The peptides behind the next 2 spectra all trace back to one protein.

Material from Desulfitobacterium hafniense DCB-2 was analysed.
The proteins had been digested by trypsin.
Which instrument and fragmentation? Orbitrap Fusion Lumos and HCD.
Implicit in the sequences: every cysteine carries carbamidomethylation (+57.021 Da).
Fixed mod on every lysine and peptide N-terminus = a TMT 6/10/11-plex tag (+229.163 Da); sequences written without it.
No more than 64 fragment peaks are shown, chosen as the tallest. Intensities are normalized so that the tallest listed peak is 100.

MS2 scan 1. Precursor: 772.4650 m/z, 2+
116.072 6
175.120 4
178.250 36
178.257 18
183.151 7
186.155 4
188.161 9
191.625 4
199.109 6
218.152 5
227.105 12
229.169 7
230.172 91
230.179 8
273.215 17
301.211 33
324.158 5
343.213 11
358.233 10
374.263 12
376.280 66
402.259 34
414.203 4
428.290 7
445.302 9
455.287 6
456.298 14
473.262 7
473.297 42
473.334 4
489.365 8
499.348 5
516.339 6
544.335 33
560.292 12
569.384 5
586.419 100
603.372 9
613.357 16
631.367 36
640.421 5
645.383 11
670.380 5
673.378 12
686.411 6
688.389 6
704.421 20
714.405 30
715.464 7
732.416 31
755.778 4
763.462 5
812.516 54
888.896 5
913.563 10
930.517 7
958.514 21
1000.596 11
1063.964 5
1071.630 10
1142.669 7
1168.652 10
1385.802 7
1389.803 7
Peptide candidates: {"ATAASTPEPIK": "very strong"}
Annotated peaks: 199.109: internal TP | 227.105: internal PE | 230.172: intact tag | 273.215: a_1 | 301.211: b_1 | 324.158: internal PEP | 374.263: a_2 | 376.280: y_1 | 402.259: b_2 | 445.302: a_3 | 455.287: b_3-H2O | 473.297: b_3 | 489.365: y_2 | 516.339: a_4 | 544.335: b_4 | 586.419: y_3 | 603.372: a_5 | 613.357: b_5-H2O | 631.367: b_5 | 704.421: a_6 | 714.405: b_6-H2O | 715.464: y_4 | 732.416: b_6 | 763.462: precursor-H2O++ | 812.516: y_5 | 913.563: y_6 | 930.517: a_8 | 958.514: b_8 | 1000.596: y_7 | 1071.630: y_8 | 1142.669: y_9 | 1168.652: b_10

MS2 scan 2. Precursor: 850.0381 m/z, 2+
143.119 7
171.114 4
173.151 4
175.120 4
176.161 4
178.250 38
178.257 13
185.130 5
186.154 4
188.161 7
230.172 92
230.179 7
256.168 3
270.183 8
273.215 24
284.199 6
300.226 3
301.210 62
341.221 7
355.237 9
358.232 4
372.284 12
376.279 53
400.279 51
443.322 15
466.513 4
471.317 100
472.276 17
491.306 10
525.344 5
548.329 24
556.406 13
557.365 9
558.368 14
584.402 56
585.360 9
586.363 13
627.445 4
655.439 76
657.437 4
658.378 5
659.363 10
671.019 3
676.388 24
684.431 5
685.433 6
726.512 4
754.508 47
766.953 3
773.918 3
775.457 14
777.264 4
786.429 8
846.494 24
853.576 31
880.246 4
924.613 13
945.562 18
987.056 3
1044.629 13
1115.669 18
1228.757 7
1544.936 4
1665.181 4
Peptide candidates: {"AVAIAVVAVQGDK": "very strong"}
Annotated peaks: 143.119: internal VA-CO | 171.114: internal VA | 185.130: internal AI | 230.172: intact tag | 256.168: internal AIA | 270.183: internal AVV | 273.215: a_1 | 284.199: internal VAI | 301.210: b_1 | 341.221: internal AVVA | 355.237: internal VAIA | 372.284: a_2 | 376.279: y_1 | 400.279: b_2 | 443.322: a_3 | 471.317: b_3 | 491.306: y_2 | 548.329: y_3 | 556.406: a_4 | 584.402: b_4 | 627.445: a_5 | 655.439: b_5 | 658.378: y_4-H2O | 659.363: y_4-NH3 | 676.388: y_4 | 726.512: a_6 | 754.508: b_6 | 775.457: y_5 | 846.494: y_6 | 853.576: b_7 | 924.613: b_8 | 945.562: y_7 | 1044.629: y_8 | 1115.669: y_9 | 1228.757: y_10

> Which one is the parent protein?
Uncharacterized protein (Dhaf_3720, B8FRH6).

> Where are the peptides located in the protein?
ATAASTPEPIK (27-37), AVAIAVVAVQGDK (50-62).

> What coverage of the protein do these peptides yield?
Of the 183 residues in the protein, the peptides cover 24, or 13%.